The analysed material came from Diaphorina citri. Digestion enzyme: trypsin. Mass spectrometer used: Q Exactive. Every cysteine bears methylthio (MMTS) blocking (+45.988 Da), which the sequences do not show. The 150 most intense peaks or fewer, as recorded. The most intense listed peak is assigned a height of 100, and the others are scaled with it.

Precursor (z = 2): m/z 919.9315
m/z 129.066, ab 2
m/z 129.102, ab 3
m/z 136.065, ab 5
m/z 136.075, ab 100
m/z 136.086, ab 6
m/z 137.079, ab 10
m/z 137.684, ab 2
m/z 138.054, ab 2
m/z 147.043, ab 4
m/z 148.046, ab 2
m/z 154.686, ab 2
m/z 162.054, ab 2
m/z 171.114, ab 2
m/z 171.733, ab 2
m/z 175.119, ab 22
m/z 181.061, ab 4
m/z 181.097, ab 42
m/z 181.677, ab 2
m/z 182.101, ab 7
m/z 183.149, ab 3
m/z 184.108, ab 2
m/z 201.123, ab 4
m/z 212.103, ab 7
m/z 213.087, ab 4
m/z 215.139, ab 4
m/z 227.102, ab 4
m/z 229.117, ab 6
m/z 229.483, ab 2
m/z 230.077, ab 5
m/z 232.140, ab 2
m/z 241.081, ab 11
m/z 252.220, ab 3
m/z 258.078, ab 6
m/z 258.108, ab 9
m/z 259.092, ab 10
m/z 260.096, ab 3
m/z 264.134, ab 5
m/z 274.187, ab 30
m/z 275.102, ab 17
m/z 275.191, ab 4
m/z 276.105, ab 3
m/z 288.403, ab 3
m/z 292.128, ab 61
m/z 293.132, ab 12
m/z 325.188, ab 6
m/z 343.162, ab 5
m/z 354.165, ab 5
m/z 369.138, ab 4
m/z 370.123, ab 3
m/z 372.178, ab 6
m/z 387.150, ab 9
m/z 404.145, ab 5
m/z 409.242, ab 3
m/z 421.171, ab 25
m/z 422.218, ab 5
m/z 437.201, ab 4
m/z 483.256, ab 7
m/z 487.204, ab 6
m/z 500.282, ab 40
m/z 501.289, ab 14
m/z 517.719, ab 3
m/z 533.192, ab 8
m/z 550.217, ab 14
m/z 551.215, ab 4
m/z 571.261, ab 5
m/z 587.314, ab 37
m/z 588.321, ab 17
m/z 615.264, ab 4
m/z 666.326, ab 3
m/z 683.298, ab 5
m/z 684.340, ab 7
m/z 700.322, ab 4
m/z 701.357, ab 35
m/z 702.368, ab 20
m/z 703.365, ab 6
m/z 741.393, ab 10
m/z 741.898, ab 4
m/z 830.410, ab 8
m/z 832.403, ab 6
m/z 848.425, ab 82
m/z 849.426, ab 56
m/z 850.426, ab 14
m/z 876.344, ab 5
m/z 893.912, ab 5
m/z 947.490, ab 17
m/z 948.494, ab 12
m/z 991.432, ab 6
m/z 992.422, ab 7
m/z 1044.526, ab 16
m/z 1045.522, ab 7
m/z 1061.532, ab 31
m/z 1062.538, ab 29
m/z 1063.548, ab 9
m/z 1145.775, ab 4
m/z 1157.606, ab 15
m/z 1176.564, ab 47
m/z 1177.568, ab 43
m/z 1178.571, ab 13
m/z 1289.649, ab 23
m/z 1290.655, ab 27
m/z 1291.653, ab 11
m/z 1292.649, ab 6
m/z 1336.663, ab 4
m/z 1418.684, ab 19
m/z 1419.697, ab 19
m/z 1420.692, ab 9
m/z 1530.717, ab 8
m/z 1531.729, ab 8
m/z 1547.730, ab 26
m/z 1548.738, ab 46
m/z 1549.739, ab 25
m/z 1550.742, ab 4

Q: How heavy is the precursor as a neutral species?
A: Take the m/z, subtract 1.00728, multiply what remains by 2, and you get 1837.848 Da.

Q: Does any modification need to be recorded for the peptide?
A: No, nothing to report.

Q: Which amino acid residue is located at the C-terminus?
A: R, that is, arginine.

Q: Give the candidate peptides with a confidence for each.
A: YQEELDNVFNSPEVR
Probability correct: 99%

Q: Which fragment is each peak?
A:
136.075	immonium Y
137.079	immonium Y iso1
175.119	y1
201.123	internal LD-CO
227.102	internal PE
229.117	internal LD
230.077	internal DN
241.081	internal EE-H2O
258.108	internal QE
259.092	internal EE
260.096	internal EE iso1
264.134	a2
274.187	y2
275.102	b2-NH3
275.191	y2 iso1
276.105	b2-NH3 iso1
292.128	b2
293.132	b2 iso1
343.162	internal LDN
354.165	internal EEL-H2O
369.138	internal QEE-H2O
372.178	internal EEL
387.150	internal QEE
404.145	b3-NH3
421.171	b3
483.256	y4-NH3
487.204	internal EELD
500.282	y4
501.289	y4 iso1
533.192	b4-NH3
550.217	b4
587.314	y5
588.321	y5 iso1
701.357	y6
830.410	y7-H2O
848.425	y7
849.426	y7 iso1
850.426	y7 iso2
947.490	y8
948.494	y8 iso1
991.432	b8
1061.532	y9
1062.538	y9 iso1
1063.548	y9 iso2
1176.564	y10
1177.568	y10 iso1
1178.571	y10 iso2
1289.649	y11
1290.655	y11 iso1
1291.653	y11 iso2
1292.649	y11 iso3
1418.684	y12
1419.697	y12 iso1
1420.692	y12 iso2
1530.717	y13-NH3
1531.729	y13-NH3 iso1
1547.730	y13
1548.738	y13 iso1
1549.739	y13 iso2
1550.742	y13 iso3